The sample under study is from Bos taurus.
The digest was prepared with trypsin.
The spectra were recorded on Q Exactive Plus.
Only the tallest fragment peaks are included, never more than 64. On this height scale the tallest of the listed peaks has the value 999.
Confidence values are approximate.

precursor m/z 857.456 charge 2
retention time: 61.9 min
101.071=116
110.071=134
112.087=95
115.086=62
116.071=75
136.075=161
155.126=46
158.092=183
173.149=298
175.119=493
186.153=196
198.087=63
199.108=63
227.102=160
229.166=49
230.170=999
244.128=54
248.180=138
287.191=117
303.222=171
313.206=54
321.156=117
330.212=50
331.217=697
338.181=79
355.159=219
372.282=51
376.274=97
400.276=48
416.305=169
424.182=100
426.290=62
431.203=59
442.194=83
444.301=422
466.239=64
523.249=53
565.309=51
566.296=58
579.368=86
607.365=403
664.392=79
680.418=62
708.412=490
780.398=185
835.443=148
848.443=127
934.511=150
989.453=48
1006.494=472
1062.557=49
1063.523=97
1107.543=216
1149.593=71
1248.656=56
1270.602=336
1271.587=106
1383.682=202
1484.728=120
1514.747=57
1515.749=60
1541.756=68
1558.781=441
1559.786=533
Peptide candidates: {"[TMT6plex]-TIYTPEQSVQYR": 0.99}
Modified residues: a TMT 6/10/11-plex tag on the N-terminus; Chemical formula: C74[13C]4H121N18[15N]O24; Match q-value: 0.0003; Organism: Bos taurus; Precursor neutral mass: 1712.897 Da; Order not shown by the fragments: P5-E6
Fragment matches:
- 230.17: intact tag
- 331.22: b1
- 175.12: y1
- 708.41: b4
- 1006.49: y8
- 444.30: b2
- 607.37: b3
- 1270.60: y10
- 355.16: PEQ internal
- 1107.54: y9
- 1383.68: y11
- 780.40: y6
- 158.09: y1-NH3
- 303.22: a1
- 416.31: a2
- 136.08: immonium Y
- 227.10: PE internal
- 934.51: b6
- 848.44: p-H2O²⁺
- 321.16: y2-NH3
- 101.07: immonium Q
- 112.09: immonium R-NH3
- 579.37: a3
- 442.19: PEQS internal
- 338.18: y2
- 1149.59: b8
- 466.24: y3
- 199.11: TP internal
- 680.42: a4
- 426.29: b2-H2O
- 1248.66: b9
- 565.31: y4
- 1062.56: b7